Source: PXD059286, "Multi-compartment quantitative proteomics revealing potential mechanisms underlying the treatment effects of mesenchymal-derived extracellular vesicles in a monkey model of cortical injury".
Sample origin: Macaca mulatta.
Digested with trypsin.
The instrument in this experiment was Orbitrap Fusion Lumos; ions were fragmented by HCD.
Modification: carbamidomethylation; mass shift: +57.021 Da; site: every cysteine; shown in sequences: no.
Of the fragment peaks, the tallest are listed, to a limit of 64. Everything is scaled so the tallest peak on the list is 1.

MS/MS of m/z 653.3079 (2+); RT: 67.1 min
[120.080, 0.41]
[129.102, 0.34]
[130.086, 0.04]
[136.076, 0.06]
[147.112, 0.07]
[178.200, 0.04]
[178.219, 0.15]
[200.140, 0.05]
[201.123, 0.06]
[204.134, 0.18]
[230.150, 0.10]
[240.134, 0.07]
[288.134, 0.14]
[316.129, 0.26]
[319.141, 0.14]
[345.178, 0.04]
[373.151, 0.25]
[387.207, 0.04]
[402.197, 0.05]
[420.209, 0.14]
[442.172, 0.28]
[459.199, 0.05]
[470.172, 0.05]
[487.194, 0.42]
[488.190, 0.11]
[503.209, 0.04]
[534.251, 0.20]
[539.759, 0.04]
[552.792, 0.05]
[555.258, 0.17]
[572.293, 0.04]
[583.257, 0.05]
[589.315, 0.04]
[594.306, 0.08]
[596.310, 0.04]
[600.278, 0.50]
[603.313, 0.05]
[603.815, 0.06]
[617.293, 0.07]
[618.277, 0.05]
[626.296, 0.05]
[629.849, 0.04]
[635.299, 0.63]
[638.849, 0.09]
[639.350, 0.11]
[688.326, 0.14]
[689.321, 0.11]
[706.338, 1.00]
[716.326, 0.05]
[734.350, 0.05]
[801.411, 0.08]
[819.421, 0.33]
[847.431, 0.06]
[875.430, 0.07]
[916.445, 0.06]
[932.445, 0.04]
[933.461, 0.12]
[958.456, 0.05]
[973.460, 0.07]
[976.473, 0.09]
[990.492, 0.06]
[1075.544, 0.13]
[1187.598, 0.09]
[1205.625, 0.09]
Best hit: (pyro)-QGFGNIATNTDGK
Chance of being right: 0.99
PTMs: cyclisation to pyroglutamate on the N-terminus | Theoretical neutral mass: 1304.5997 Da | Error: +1.2 ppm | Intensity explained: 68% | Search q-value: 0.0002 | Neutral mass: 1304.601 Da
Peaks accounted for:
[120.080, 0.41] "imm(F)"
[129.102, 0.34] "y1-H2O"
[130.086, 0.04] "y1-NH3"
[136.076, 0.06] "?"
[147.112, 0.07] "y1"
[178.200, 0.04] "?"
[178.219, 0.15] "?"
[200.140, 0.05] "?"
[201.123, 0.06] "?"
[204.134, 0.18] "y2"
[230.150, 0.10] "?"
[240.134, 0.07] "?"
[288.134, 0.14] "a3"
[316.129, 0.26] "b3"
[319.141, 0.14] "internal-FGN"
[345.178, 0.04] "?"
[373.151, 0.25] "b4"
[387.207, 0.04] "?"
[402.197, 0.05] "y4-H2O"
[420.209, 0.14] "y4"
[442.172, 0.28] "?"
[459.199, 0.05] "a5"
[470.172, 0.05] "?"
[487.194, 0.42] "b5"
[488.190, 0.11] "?"
[503.209, 0.04] "?"
[534.251, 0.20] "y5"
[539.759, 0.04] "?"
[552.792, 0.05] "?"
[555.258, 0.17] "?"
[572.293, 0.04] "?"
[583.257, 0.05] "b6-NH3"
[589.315, 0.04] "?"
[594.306, 0.08] "?"
[596.310, 0.04] "?"
[600.278, 0.50] "b6"
[603.313, 0.05] "?"
[603.815, 0.06] "?"
[617.293, 0.07] "y6-H2O"
[618.277, 0.05] "y6-NH3"
[626.296, 0.05] "?"
[629.849, 0.04] "?"
[635.299, 0.63] "y6"
[638.849, 0.09] "?"
[639.350, 0.11] "?"
[688.326, 0.14] "y7-H2O"
[689.321, 0.11] "?"
[706.338, 1.00] "y7"
[716.326, 0.05] "?"
[734.350, 0.05] "?"
[801.411, 0.08] "y8-H2O"
[819.421, 0.33] "y8"
[847.431, 0.06] "?"
[875.430, 0.07] "?"
[916.445, 0.06] "y9-NH3"
[932.445, 0.04] "?"
[933.461, 0.12] "y9"
[958.456, 0.05] "?"
[973.460, 0.07] "y10-NH3"
[976.473, 0.09] "?"
[990.492, 0.06] "y10"
[1075.544, 0.13] "?"
[1187.598, 0.09] "?"
[1205.625, 0.09] "?"